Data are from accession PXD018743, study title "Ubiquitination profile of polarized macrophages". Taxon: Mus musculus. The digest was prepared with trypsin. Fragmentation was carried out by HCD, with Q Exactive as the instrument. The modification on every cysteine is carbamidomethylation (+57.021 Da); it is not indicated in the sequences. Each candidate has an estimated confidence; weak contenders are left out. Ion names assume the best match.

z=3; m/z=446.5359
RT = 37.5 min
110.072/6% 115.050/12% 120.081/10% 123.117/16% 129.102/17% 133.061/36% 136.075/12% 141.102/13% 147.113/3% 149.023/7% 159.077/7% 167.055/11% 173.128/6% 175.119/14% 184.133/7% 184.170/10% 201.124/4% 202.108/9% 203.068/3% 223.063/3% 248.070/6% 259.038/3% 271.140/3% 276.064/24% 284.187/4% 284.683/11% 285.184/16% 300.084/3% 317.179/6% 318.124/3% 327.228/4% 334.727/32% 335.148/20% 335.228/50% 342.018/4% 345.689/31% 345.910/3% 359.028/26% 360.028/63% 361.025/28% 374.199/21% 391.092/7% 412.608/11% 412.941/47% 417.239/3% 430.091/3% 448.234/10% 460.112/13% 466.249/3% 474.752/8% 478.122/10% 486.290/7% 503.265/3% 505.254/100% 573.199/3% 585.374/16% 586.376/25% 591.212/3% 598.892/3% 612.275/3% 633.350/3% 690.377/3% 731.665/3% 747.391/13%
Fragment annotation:
y1 175.119
y2 335.148
y3 448.234
y4 505.254
y5 747.391
y5^2 374.199
b2 276.064
b3 391.092
b4 478.122
b5 591.212
y2-17 318.124
b4-18 460.112
b5-18 573.199
a2 248.070
Suggested sequence: DCDSLK[+114.0429]GLCR, probability 0.99
Mods: a diglycine remnant of ubiquitin on K6
Molecular formula: C51H88N18O20S2
Theoretical neutral mass: 1336.5864 Da
Precursor error: -0.4 ppm
Cleavages seen: 8 of 9
Species: Mus musculus
Neutral mass: 1336.586 Da
Stretches of unproven order: D1-C2